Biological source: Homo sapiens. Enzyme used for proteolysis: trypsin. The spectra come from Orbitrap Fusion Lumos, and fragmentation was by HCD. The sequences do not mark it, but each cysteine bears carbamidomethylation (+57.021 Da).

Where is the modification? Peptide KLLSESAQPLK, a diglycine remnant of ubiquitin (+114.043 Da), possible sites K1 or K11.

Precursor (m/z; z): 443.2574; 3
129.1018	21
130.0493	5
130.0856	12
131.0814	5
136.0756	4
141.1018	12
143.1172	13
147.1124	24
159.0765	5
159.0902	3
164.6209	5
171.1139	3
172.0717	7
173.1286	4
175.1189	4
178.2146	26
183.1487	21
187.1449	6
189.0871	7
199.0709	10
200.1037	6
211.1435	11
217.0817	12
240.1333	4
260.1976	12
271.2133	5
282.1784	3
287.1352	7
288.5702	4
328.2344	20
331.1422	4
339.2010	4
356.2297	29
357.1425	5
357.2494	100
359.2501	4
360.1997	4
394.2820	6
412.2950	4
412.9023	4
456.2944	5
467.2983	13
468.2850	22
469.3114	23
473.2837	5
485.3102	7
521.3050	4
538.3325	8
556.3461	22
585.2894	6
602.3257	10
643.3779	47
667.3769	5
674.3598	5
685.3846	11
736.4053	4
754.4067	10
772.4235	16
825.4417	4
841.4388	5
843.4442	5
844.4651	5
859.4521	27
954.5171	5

The site of modification is K1; the peptide is K[GG]LLSESAQPLK. Checked against b2 at 356.2297, y3 at 357.2494 and y6 at 643.3779: K1 fits, no fit for K11.

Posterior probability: 99%
Fragment ions: 129.10 (y1-H2O); 130.09 (y1-NH3); 131.08 (internal-SA-CO); 147.11 (y1); 159.08 (internal-SA); 183.15 (internal-PL-CO); 189.09 (internal-SE-CO); 199.07 (internal-SE-H2O); 200.10 (internal-AQ); 211.14 (internal-PL); 217.08 (internal-SE); 260.20 (y2); 287.14 (internal-SAQ); 328.23 (a2); 339.20 (b2-NH3); 356.23 (b2); 357.25 (y3); 467.30 (y4-H2O); 468.29 (y4-NH3); 469.31 (b3); 485.31 (y4); 538.33 (b4-H2O); 556.35 (b4); 643.38 (y6); 667.38 (b5-H2O); 685.38 (b5); 754.41 (b6-H2O); 772.42 (b6); 825.44 (b7-H2O); 841.44 (y8-H2O); 843.44 (b7); 859.45 (y8); 954.52 (y9-H2O)